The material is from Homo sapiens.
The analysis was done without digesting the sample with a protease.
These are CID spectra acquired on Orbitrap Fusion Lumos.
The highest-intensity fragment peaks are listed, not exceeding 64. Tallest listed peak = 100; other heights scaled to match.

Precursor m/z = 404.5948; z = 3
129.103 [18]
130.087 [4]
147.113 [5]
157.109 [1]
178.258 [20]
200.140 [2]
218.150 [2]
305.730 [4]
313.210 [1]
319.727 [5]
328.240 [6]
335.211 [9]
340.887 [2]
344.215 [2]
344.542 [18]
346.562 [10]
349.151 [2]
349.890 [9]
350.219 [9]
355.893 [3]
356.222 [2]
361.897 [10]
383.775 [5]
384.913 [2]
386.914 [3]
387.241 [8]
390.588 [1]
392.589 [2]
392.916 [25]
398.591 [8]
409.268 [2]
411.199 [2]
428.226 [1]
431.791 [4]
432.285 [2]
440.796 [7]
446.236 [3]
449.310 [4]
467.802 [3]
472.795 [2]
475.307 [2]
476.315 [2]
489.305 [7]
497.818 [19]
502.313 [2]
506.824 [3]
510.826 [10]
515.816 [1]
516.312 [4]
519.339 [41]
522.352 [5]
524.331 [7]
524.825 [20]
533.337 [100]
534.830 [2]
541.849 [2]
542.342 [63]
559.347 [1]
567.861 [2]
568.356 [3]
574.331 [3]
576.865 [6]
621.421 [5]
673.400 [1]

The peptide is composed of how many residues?
The peptide has 10 residues.

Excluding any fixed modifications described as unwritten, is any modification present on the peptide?
Modifications to report: none.

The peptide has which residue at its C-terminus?
K = lysine.

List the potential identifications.
RRIIVKNNAK (very strong, 99%)

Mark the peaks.
129.103 y1-H2O, 130.087 y1-NH3, 147.113 y1, 157.109 b2++, 200.140 y2-H2O, 218.150 y2, 313.210 b2, 319.727 b5++, 383.775 b6++, 398.591 p-H2O+++, 409.268 b3-NH3, 428.226 y4-H2O, 431.791 b7-H2O++, 432.285 b7-NH3++, 440.796 b7++, 446.236 y4, 489.305 b8-NH3++, 497.818 b8++, 522.352 b4-NH3, 524.331 b9-H2O++, 524.825 b9-NH3++, 533.337 b9++, 574.331 y5, 621.421 b5-NH3, 673.400 y6

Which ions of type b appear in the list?
b2, b5, b6, b7, b8 and b9.

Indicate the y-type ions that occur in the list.
y1, y2, y4, y5 and y6.